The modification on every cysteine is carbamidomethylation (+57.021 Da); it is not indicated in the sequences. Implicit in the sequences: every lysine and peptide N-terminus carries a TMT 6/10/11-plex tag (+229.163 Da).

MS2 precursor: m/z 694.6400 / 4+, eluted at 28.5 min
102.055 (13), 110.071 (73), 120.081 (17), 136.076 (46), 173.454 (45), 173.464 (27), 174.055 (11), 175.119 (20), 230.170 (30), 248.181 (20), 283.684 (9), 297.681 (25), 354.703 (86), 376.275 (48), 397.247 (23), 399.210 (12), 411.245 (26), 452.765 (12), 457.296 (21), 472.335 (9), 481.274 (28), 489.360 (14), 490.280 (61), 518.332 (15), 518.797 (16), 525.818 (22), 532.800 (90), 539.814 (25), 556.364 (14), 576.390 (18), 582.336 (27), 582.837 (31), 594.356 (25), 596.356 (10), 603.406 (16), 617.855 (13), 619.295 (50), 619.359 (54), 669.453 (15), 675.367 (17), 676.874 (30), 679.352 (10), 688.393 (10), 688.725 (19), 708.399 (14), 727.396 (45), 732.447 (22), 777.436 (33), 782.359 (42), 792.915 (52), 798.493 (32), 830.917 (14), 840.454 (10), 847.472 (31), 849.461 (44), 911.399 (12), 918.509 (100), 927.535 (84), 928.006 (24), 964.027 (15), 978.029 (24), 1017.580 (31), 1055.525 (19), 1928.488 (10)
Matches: {"NLHNITGVLMTDSDFVSAVKR": "high, 99%"}
Modified residues: only the fixed ones; Chemical formula: C116[13C]8H205N31[15N]2O36S; Mass error: +5.5 ppm; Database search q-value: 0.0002; Protein: A-kinase anchor protein 4 (AKAP4, Q5JQC9); Organism: Homo sapiens; Neutral mass: 2774.531 Da; Stretches of unproven order: N1-L2, T6-G7, S13-D14, F15-K20
Peak annotations:
102.055 13 unassigned
110.071 73 imm H
120.081 17 imm F
136.076 46 unassigned
173.454 45 unassigned
173.464 27 unassigned
174.055 11 unassigned
175.119 20 y1
230.170 30 cleaved tag
248.181 20 unassigned
283.684 9 unassigned
297.681 25 b3 2+
354.703 86 b4 2+
376.275 48 unassigned
397.247 23 unassigned
399.210 12 unassigned
411.245 26 b5 2+
452.765 12 b6-H2O 2+
457.296 21 b2
472.335 9 unassigned
481.274 28 b7-H2O 2+
489.360 14 unassigned
490.280 61 b7 2+
518.332 15 y7 2+
518.797 16 unassigned
525.818 22 unassigned
532.800 90 unassigned
539.814 25 b8 2+
556.364 14 unassigned
576.390 18 unassigned
582.336 27 unassigned
582.837 31 unassigned
594.356 25 b3
596.356 10 b9 2+
603.406 16 unassigned
617.855 13 unassigned
619.295 50 unassigned
619.359 54 y9 2+
669.453 15 unassigned
675.367 17 unassigned
676.874 30 y10 2+
679.352 10 unassigned
688.393 10 unassigned
688.725 19 unassigned
708.399 14 b4
727.396 45 y11 2+
732.447 22 unassigned
777.436 33 unassigned
782.359 42 unassigned
792.915 52 y12 2+
798.493 32 unassigned
830.917 14 unassigned
840.454 10 y13-H2O 2+
847.472 31 unassigned
849.461 44 y13 2+
911.399 12 unassigned
918.509 100 unassigned
927.535 84 unassigned
928.006 24 unassigned
964.027 15 unassigned
978.029 24 y16 2+
1017.580 31 unassigned
1055.525 19 unassigned
1928.488 10 unassigned
Another precursor seems to contribute: ALAALEEHVADENLK, charge 3, m/z 694.40; its peaks: y1 = 376.28, y2 = 489.36, b4 = 556.36, y3 = 603.41, b5 = 669.45, y4 = 732.45, b6 = 798.49, y5 = 847.47, y6 = 918.51, b7 = 927.54, y7 = 1017.58

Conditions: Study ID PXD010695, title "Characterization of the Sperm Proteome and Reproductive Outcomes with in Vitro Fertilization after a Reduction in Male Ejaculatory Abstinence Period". The sample analysed here came from Homo sapiens. Sample details: material: sperm from semen; clinical group: normal. The sample was digested using trypsin. The mass spectrometer used was Orbitrap Fusion, with HCD as the fragmentation method.